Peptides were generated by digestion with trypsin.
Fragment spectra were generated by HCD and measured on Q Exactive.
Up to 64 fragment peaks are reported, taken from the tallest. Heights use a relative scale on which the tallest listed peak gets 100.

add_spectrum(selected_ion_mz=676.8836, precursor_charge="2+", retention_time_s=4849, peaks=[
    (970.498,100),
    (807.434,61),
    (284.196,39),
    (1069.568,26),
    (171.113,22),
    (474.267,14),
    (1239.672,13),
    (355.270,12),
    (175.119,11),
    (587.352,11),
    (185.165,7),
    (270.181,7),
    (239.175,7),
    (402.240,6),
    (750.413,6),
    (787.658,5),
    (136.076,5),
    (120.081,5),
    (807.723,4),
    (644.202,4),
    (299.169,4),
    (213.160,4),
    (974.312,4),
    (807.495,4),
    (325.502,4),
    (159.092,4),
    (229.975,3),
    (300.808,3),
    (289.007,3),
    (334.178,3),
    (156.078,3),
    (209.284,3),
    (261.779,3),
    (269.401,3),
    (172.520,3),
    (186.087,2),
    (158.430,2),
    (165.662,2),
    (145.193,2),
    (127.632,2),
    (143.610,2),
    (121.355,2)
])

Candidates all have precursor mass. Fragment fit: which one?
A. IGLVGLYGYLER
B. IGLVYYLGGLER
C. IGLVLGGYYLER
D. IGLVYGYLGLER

Chosen: D (IGLVYGYLGLER). Matched ions (b and y): 6 for A, 8 for B, 6 for C and 10 for D.

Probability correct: 0.99
Assigned peaks: 136.08 Imm-Y, 171.11 b2, 175.12 y1, 185.17 int LV-28, 213.16 int LV, 270.18 int GLV, 284.20 b3, 334.18 int GYL, 474.27 y4, 587.35 y5, 750.41 y6, 807.43 y7, 970.50 y8, 1069.57 y9, 1239.67 y11